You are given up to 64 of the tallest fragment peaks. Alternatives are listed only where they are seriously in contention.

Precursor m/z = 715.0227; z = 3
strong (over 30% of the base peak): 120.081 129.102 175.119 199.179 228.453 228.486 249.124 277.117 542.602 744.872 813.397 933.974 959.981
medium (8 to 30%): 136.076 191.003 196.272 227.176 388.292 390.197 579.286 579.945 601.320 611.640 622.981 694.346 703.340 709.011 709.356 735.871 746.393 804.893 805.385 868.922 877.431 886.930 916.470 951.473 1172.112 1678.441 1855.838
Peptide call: FELQHGTEEQQEEVRKR, 90%
Modified residues: none; Matched intensity: 47%; Bonds covered: 6 of 16; Source protein: Pre-mRNA-processing factor 6 (PRPF6, O94906); Residues: 884-900; Precursor neutral mass: 2142.046 Da
Marked peaks: y1 at 175.119, y9^2 at 601.320, y12^2 at 744.872, y14^2 at 877.431, y15^2 at 933.974, y15^3 at 622.981, b2 at 277.117, b3 at 390.197, b7 at 813.397, y12-H2O^2 at 735.871, y13-NH3^2 at 804.893, y14-NH3^2 at 868.922, a2 at 249.124, precursor-H2O^3 at 709.011, precursor-NH3^3 at 709.356, imm(F) at 120.081

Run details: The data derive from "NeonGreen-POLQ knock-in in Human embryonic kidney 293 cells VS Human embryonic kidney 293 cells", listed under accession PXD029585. In terms of species, the sample is from Homo sapiens. Recorded for this sample: strain: HEK-293T; material: nuclear extract; extract: mNeonGreen-Trap immunoprecipitation. The digestion used trypsin. Mass spectrometer Orbitrap Exploris 480, fragmentation HCD.